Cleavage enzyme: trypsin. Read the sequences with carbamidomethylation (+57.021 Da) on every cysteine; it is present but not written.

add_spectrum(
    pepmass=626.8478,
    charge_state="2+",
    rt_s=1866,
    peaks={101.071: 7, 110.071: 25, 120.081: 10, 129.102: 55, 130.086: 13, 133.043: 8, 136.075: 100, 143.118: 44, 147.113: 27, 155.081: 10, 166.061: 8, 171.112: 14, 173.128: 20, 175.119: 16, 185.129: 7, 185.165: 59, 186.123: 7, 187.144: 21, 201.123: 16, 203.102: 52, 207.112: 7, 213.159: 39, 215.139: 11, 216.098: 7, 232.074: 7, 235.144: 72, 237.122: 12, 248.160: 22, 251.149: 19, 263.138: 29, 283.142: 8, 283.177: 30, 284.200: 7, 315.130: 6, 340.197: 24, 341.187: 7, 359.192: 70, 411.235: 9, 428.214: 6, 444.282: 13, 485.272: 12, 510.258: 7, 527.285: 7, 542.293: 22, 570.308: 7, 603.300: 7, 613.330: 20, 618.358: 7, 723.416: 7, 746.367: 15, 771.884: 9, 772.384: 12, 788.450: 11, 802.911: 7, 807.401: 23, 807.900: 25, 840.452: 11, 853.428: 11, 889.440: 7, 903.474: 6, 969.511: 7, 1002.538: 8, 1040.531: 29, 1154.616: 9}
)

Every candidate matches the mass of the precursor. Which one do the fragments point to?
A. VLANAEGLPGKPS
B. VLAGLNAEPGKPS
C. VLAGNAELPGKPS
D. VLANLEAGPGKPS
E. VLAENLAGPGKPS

Result: E, VLAENLAGPGKPS.

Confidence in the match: firm
What each peak is: 185.165 (a2), 203.102 (y2), 213.159 (b2), 263.138 (y6-NH3(2+)), 283.142 (internal AGPG), 283.177 (internal PGK), 284.200 (b3), 315.130 (internal AEN), 340.197 (internal GPGK), 428.214 (internal LAEN), 485.272 (y5), 510.258 (b5-NH3), 527.285 (b5), 542.293 (y6), 613.330 (y7), 840.452 (y9), 969.511 (y10), 1040.531 (y11)